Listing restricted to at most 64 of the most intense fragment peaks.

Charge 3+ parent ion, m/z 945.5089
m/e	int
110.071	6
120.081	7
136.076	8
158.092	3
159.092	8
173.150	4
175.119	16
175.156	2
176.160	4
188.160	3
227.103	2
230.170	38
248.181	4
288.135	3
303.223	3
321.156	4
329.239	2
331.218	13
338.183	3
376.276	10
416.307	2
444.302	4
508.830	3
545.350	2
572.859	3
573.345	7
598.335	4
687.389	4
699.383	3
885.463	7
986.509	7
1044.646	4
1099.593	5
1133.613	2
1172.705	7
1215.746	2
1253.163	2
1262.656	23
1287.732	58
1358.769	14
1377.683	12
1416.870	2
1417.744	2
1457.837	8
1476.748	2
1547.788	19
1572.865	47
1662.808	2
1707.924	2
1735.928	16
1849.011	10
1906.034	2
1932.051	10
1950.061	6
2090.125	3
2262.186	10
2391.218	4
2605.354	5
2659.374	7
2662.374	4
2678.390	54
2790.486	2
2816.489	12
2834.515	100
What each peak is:
175.119: y1 +R
338.183: y2 +Y
598.335: y4 +FL
699.383: y5 +T
885.463: y6 +W
986.509: y7 +T
1099.593: y8 +L
1262.656: y9 +Y
1377.683: y10 +D
1476.748: y11 +V
1547.788: y12 +A
1662.808: y13 +D
2262.186: y16 +NK(+229.16)Q
2391.218: y17 +E
331.218: b1 +(+229.16)-T
444.302: b2 +I
573.345: b3 +E
687.389: b4 +N
1044.646: b5 +K(+229.16)
1172.705: b6 +Q
1287.732: b7 +D
1358.769: b8 +A
1457.837: b9 +V
1572.865: b10 +D
1735.928: b11 +Y
1849.011: b12 +L
1950.061: b13 +T
158.092: y1-NH3
321.156: y2-NH3
1932.051: b13-H2O
303.223: a1
416.307: a2
545.350: a3
1707.924: a11
2834.515: precursor
288.135: internal TW
120.081: immonium F
136.076: immonium Y
159.092: immonium W
230.170: tag ion
Call: (+229.16)-TIENK(+229.16)QDAVDYLTWTFLYR
Chance of being right: 99%
Bonds covered: 17 of 18
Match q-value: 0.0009
From protein: U5 small nuclear ribonucleoprotein 200 kDa helicase (SNRNP200, O75643)
Protein positions: 1744-1762
Precursor neutral mass: 2833.505 Da
Stretches of unproven order: F16-L17

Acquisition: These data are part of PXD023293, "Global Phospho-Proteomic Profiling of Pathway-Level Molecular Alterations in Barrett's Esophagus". The sample was sourced from Homo sapiens. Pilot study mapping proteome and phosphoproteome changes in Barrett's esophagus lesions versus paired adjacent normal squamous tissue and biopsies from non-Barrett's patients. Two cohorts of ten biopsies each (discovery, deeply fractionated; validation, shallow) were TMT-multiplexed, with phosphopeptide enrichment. Conditions of this sample: material: esophageal biopsy; multiplexed: Barrett's esophagus, paired adjacent normal and non-Barrett's control biopsies. The proteins were cleaved with trypsin. The instrument used was Q Exactive HF-X. These are deconvoluted peaks, so an ion of higher charge, the precursor included, can appear at its 1+ m/z.